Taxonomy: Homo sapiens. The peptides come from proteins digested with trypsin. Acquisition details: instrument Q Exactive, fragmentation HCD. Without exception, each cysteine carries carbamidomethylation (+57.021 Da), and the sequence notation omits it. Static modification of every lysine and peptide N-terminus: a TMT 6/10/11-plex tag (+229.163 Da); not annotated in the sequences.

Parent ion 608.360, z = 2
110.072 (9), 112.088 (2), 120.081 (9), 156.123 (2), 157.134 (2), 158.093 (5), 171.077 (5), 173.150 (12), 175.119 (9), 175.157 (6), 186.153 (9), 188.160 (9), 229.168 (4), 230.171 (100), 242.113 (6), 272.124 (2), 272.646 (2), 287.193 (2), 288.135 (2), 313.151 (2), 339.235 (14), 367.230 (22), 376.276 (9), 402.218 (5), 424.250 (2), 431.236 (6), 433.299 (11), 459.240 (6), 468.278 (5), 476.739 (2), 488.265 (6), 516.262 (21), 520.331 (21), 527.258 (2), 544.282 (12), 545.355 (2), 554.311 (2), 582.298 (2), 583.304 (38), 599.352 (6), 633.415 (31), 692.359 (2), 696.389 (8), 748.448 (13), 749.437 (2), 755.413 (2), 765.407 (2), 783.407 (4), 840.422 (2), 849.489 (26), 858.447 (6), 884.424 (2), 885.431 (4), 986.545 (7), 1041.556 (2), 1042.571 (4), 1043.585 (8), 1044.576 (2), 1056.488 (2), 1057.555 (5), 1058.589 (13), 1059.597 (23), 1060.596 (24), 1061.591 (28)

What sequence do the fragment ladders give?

At charge 2+, a precursor m/z of 608.360 gives a neutral mass of 1214.705 Da.

y ladder, read from the C-terminal end, beginning with water plus a proton (19.018):
y1 376.276: +357.258 = K(+229.16)
y2 433.299: +57.023 = G
y3 520.331: +87.032 = S
y4 633.415: +113.084 = L/I
y5 748.448: +115.033 = D
y6 849.489: +101.041 = T
Gap between the last y ion and the whole peptide (MH+): 366.22 = H with the terminal +229.16

Reading the b ions from the N-terminus, with a proton (1.007) as the start:
b1 367.230: +366.223 = H with the terminal +229.16
b2 468.278: +101.048 = T
b3 583.304: +115.026 = D
b4 696.389: +113.085 = L/I
From: last b ion; to: whole peptide (MH+ - H2O); difference: 501.31 = a gap (residues unknown)

The matching peptide is HTDLSGK; 1214.702 Da is its calculated mass. The ladders do not distinguish L from I.

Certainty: 0.99
Assignments: H immonium = 110.072 | cleaved tag = 230.171 | a1 = 339.235 | b1 = 367.230 | y1 = 376.276 | y2 = 433.299 | b2 = 468.278 | y3 = 520.331 | b3 = 583.304 | precursor-18(2+) = 599.352 | y4 = 633.415 | b4 = 696.389 | y5 = 748.448 | b5-18 = 765.407 | y6 = 849.489